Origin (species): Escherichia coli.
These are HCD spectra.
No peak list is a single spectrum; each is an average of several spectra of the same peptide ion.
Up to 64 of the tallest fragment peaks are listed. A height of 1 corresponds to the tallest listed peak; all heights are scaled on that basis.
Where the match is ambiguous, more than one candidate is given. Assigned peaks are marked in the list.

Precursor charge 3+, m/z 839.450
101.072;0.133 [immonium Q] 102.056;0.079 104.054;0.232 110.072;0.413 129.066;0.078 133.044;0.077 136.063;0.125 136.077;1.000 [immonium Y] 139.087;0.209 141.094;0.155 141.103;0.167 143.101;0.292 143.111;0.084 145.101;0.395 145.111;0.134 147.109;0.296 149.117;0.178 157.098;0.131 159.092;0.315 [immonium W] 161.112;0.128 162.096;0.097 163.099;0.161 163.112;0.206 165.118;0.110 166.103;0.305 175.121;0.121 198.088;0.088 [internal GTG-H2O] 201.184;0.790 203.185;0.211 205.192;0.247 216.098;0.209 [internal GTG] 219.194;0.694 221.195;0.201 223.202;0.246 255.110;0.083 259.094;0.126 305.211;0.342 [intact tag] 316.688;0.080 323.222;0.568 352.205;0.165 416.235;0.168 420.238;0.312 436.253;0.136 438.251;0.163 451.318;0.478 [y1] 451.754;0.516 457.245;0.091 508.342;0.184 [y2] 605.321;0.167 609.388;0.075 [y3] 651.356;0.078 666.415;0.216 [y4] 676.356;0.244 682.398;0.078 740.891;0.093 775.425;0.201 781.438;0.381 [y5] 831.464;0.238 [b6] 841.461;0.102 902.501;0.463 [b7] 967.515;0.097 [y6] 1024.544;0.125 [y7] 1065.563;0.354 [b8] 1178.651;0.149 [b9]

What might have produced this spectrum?
1. (itraq8)-QAAGAQAYLVNTGWN(deam)GTGK(itraq8) [almost certain, 99%]

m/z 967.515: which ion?
Peak m/z 967.515 -> y6: the last 6 residues (WNGTGK), charge 1+.

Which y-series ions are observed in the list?
y1, y2, y3, y4, y5, y6 and y7.